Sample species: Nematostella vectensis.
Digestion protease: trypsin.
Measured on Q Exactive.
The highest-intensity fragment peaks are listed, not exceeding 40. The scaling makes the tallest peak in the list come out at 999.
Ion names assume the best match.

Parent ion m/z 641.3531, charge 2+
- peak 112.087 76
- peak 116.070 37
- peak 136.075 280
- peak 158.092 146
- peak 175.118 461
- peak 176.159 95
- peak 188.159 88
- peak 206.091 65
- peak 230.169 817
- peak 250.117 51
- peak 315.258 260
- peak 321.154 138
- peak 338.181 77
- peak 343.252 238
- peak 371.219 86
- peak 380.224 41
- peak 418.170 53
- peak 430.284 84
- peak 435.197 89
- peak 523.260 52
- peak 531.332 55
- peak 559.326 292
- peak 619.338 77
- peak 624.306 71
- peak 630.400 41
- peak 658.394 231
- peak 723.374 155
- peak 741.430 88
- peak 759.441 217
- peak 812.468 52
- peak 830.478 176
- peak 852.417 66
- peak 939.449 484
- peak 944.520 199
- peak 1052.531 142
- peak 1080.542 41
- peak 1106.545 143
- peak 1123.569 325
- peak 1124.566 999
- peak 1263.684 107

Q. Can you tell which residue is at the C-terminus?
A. Arginine [R].

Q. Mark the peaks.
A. y1 +R 175.118; y2 +Y 338.181; y4 +AN 523.260; y5 +T 624.306; y6 +V 723.374; y7 +E 852.417; y8 +S 939.449; b1 +[TMT6plex]-I 343.252; b2 +S 430.284; b3 +E 559.326; b4 +V 658.394; b5 +T 759.441; b6 +A 830.478; b7 +N 944.520; y1-NH3 158.092; y2-NH3 321.154; y3-NH3 435.197; b5-H2O 741.430; b6-H2O 812.468; a1 315.258; a3 531.332; a4 630.400; imm. R-NH3 112.087; imm. Y 136.075; intact tag 230.169

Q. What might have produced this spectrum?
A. [TMT6plex]-ISEVTANYR, 0.99